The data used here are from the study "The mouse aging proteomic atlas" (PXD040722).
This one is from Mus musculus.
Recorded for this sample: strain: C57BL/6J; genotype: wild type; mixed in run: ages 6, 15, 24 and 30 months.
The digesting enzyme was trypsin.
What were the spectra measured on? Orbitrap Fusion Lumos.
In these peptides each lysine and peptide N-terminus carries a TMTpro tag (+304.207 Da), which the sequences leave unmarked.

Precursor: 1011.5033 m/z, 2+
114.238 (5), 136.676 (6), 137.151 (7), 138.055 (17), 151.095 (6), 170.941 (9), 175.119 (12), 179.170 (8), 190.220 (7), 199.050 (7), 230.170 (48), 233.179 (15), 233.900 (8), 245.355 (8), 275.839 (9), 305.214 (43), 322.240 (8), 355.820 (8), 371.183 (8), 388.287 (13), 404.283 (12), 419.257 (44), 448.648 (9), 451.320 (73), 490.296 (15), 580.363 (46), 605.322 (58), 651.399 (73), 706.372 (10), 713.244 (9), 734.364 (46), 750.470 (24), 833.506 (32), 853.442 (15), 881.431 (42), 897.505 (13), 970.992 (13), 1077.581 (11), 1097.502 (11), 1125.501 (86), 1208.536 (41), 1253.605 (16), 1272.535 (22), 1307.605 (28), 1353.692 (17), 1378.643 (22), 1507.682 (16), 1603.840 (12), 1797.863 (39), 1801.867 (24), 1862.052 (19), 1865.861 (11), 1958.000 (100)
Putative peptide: NADEFEDM[Oxidation]VAEK
Chance of being right: 99%
Modifications: oxidation on M8 | Molecular formula: C74[13C]14H138N16[15N]4O31S | Error: +0.6 ppm | Matched intensity: 63% | Bond coverage: 10 of 11 | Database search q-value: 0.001 | Specificity: one end was not made by the enzyme
Ion assignments:
b7 1125.501
y3 651.399
y1 451.320
b3 605.322
y2 580.363
b4 734.364
b1 419.257
whole tag 305.214
b5 881.431
b8-CH4SO 1208.536
y5-CH4SO 833.506
b9-CH4SO 1307.605
y4 750.470
b8 1272.535
b10-CH4SO 1378.643
y9-CH4SO 1353.692
b11-CH4SO 1507.682
b2 490.296
a5 853.442
y5 897.505
y7-CH4SO 1077.581
a7 1097.502
a4 706.372